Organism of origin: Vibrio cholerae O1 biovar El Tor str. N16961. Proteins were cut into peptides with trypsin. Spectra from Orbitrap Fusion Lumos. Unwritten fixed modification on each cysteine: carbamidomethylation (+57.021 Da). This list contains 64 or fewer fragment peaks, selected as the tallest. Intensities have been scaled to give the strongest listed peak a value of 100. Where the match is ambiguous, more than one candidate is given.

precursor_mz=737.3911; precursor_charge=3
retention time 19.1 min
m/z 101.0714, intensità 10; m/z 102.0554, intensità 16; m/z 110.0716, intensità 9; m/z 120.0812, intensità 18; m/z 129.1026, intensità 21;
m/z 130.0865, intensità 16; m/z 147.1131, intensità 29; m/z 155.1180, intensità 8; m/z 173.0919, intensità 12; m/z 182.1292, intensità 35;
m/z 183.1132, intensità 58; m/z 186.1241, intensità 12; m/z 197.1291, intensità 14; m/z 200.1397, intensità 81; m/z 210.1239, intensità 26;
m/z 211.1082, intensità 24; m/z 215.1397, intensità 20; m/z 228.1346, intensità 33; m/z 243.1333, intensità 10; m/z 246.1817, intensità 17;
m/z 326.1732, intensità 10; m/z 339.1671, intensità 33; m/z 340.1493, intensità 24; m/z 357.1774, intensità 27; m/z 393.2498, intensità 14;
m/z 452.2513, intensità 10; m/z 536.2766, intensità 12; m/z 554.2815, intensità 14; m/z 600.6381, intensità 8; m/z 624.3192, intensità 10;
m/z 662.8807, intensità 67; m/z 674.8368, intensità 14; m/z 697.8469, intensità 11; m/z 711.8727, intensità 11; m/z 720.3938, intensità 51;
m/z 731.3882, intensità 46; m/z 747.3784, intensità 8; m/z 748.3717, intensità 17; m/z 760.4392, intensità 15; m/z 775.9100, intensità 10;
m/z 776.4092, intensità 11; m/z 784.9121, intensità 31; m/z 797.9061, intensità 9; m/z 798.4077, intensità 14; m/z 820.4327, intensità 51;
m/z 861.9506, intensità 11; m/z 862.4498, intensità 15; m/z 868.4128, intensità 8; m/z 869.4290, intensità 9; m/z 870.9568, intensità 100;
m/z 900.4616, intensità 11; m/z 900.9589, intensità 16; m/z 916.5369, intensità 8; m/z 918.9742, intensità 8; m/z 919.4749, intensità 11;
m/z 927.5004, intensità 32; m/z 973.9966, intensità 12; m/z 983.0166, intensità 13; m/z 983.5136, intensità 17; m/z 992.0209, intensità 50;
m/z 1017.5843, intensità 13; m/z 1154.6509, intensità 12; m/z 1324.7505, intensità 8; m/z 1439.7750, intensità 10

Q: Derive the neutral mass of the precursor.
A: Mass (neutral) 2209.151 Da, computed as (m/z − 1.00728) × 3.

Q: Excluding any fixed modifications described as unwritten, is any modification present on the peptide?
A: Yes, it carries deamidation on N8.

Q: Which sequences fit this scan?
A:
1. QVEITAEN(+0.98)GLHTRPAAQFVK [0.99]

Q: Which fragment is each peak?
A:
101.0714 a1
102.0554 Imm-E
110.0716 Imm-H
120.0812 Imm-F
129.1026 y1-H2O
130.0865 y1-NH3
147.1131 y1
173.0919 int(TA)
197.1291 y3++
200.1397 a2
210.1239 b2-H2O
211.1082 b2-NH3
215.1397 int(IT)
228.1346 b2
243.1333 int(EI)
246.1817 y2
339.1671 b3-H2O
340.1493 b3-NH3
357.1774 b3
393.2498 y3
452.2513 b4-H2O
554.2815 b5-NH3
662.8807 y12++
711.8727 y13-NH3++
720.3938 y13++
731.3882 parent-H2O+++
760.4392 y7
775.9100 y14-H2O++
776.4092 y14-H2O++ isotope
784.9121 y14++
820.4327 y15++
861.9506 y16-H2O++
862.4498 y16-NH3++
868.4128 b8-H2O
870.9568 y16++
900.4616 b17-H2O++
900.9589 b17-H2O++ isotope
916.5369 y8
927.5004 y17++
973.9966 b18-H2O++
983.0166 y18-H2O++
983.5136 y18-NH3++
992.0209 y18++
1017.5843 y9
1154.6509 y10
1324.7505 y12
1439.7750 y13

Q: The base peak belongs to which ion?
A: m/z 870.9568 corresponds to y16++, i.e. the last 16 residues (TAENGLHTRPAAQFVK), charge 2+.

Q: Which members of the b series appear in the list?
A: b2 and b3.

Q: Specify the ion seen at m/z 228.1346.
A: The ion observed at m/z 228.1346 is b2. It represents the first 2 residues (QV), charge 1+.